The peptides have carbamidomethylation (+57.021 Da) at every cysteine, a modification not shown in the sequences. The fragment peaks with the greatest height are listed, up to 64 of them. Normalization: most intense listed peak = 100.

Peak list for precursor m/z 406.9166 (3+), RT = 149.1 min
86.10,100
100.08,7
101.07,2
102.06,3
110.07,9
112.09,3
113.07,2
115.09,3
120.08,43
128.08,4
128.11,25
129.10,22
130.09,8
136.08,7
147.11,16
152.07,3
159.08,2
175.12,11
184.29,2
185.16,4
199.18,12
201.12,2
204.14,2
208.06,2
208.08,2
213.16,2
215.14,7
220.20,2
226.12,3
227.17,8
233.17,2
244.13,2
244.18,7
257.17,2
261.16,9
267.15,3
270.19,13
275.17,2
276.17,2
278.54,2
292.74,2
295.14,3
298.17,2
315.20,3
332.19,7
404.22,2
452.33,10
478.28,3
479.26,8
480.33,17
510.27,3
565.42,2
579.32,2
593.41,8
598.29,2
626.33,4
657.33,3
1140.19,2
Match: RLPILFFANK
Confidence: very strong, 99%
PTMs: none | Molecular formula: C60H95N15O12 | Calculated mass: 1217.7285 Da | Precursor mass error: -0.4 ppm | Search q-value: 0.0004 | Protein match: ADP-ribosylation factor-like protein 6 (ARL6, H0ZTF1) | Observed mass: 1217.728 Da | Order taken from the database: R1-L2, P3-I4
Marked peaks: 86.10 [imm(L/I)] | 112.09 [imm(R-NH3)] | 120.08 [imm(F)] | 129.10 [y1-H2O] | 130.09 [y1-NH3] | 147.11 [y1] | 175.12 [b3-H2O++] | 199.18 [int. IL-CO] | 227.17 [int. IL] | 244.13 [y2-NH3] | 261.16 [y2] | 267.15 [int. FF-CO] | 270.19 [b2] | 295.14 [int. FF] | 332.19 [y3] | 452.33 [a4] | 479.26 [y4] | 480.33 [b4] | 565.42 [a5] | 593.41 [b5] | 626.33 [y5]

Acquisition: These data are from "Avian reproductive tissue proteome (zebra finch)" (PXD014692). The biological material was derived from Taeniopygia guttata. Recorded for this sample: run type: fraction series; extract: RIPA buffer protein extract, SDS-PAGE in-gel tryptic digest. Protein cleavage by trypsin. Mass spectrometer Q Exactive, fragmentation HCD.